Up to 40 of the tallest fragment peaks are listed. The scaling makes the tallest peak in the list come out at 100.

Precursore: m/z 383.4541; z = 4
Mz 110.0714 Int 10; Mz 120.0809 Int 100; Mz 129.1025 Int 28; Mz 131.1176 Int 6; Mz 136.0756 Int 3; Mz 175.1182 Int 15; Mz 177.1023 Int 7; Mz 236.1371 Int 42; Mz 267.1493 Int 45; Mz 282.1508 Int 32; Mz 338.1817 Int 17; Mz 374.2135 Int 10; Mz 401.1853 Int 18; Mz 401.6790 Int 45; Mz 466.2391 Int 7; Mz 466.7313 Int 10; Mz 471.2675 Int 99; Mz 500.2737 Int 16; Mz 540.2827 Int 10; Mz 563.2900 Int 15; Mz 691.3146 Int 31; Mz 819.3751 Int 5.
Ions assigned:
110.0714 → immonium H
136.0756 → immonium Y
175.1182 → y1+
338.1817 → y2+
401.1853 → y6-H2O++
401.6790 → y6-NH3++
466.7313 → y7++
500.2737 → b4+
691.3146 → y5+
819.3751 → y6+
Leading candidate: KEELVIQSEHYR (0.99)
Calculated monoisotopic mass: 1529.7838 Da
Mass error: +2.3 ppm
Share of listed intensity explained: 30%
Bond coverage: 6 of 11
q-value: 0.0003
Precursor neutral mass: 1529.787 Da
Order not fixed by the main ion series: K1-L4, S8-H10

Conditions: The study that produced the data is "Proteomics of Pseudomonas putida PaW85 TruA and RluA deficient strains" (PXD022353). Material from Pseudomonas putida KT2440 was analysed. Experimental condition: strain: PaW85 (KT2440 isogenic); material: whole cells; genotype: rluA deletion; medium: M9 glucose + casamino acids; time: mid-log phase. Cleavage enzyme: trypsin. The experiment used LTQ Orbitrap XL as its mass spectrometer.